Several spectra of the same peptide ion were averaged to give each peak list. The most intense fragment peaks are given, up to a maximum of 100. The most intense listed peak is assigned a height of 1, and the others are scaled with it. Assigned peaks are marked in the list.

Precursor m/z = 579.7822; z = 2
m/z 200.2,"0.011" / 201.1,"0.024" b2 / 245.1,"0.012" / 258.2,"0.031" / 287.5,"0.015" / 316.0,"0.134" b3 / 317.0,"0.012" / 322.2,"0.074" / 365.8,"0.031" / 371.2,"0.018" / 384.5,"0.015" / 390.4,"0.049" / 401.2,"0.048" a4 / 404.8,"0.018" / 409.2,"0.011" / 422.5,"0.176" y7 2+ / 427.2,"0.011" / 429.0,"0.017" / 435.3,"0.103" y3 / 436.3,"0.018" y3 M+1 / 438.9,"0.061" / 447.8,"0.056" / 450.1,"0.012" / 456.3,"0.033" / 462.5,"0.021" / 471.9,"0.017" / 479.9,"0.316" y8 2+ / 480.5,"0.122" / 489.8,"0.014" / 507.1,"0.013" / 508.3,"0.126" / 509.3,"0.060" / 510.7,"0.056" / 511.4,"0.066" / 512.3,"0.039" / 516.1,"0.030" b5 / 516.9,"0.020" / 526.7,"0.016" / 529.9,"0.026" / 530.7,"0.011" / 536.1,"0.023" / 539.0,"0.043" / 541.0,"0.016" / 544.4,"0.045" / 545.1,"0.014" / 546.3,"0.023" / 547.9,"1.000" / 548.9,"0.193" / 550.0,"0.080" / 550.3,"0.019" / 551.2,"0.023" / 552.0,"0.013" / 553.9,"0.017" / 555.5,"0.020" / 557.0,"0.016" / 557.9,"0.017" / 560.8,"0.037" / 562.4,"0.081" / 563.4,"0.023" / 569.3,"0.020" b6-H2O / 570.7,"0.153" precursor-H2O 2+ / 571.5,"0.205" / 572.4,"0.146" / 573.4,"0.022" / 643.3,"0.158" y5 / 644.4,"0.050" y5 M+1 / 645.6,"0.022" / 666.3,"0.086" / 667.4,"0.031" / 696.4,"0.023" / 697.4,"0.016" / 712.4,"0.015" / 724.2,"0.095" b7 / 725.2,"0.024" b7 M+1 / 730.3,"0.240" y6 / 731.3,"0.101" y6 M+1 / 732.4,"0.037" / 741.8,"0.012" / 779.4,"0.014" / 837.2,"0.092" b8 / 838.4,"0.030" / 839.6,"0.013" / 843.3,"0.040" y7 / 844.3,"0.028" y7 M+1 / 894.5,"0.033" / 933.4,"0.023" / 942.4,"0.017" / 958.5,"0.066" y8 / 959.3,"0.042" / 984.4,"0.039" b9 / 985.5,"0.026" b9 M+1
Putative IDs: {"AEDLSAHLM[+15.9949]R": "99%"}
Mods: oxidation on M9
Molecular formula: C47H79N15O17S
From protein: 3-ketoacyl-CoA thiolase FadA (fadA, P21151)
Location: 27-36
Organism: Escherichia coli
Stretches of unproven order: A1-E2, A6-H7

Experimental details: Organism(s): Escherichia coli. Dissociation method: CID. Fragment tolerance: 0.5 m/z.